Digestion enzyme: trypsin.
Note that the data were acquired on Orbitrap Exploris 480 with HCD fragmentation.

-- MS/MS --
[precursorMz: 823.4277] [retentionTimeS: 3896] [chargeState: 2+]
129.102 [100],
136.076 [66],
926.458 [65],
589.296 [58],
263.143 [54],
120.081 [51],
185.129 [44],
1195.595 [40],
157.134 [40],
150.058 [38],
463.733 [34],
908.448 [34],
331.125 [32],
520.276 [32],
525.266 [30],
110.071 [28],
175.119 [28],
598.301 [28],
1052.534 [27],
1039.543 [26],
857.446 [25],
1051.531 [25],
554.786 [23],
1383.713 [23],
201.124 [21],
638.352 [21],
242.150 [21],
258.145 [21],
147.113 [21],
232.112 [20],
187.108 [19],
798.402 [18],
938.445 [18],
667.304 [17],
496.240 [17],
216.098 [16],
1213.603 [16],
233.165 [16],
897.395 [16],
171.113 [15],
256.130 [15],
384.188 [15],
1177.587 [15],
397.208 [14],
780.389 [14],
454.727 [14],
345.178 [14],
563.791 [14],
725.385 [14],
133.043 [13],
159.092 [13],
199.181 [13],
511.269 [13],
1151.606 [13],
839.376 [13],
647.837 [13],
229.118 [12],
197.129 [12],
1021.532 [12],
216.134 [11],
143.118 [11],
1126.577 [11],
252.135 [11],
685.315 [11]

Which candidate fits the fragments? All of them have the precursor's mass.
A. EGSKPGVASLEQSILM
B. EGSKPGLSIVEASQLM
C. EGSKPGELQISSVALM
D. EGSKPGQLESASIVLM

Chosen: C (EGSKPGELQISSVALM).

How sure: 99%
Fragment matches:
  926.458 b(9)
  589.296 y(6)-18
  263.143 y(2)
  185.129 AL internal
  1195.595 b(12)-18
  157.134 AL-28 internal
  150.058 y(1)
  463.733 b(9)^2
  908.448 b(9)-18
  520.276 y(5)
  525.266 PGELQ internal
  598.301 b(12)-18^2
  1039.543 b(10)
  554.786 b(11)-18^2
  1383.713 b(14)
  201.124 IS internal
  638.352 PGELQI internal
  242.150 LQ internal
  258.145 SVA internal
  187.108 SV internal
  798.402 b(8)
  667.304 b(7)-18
  1213.603 b(12)
  171.113 VA internal
  384.188 b(4)-18
  397.208 PGEL internal
  780.389 b(8)-18
  454.727 b(9)-18^2
  345.178 SSVA internal
  563.791 b(11)^2
  511.269 b(10)-18^2
  647.837 b(13)-18^2
  1021.532 b(10)-18
  216.134 SK internal
  143.118 VA-28 internal
  1126.577 b(11)
  685.315 b(7)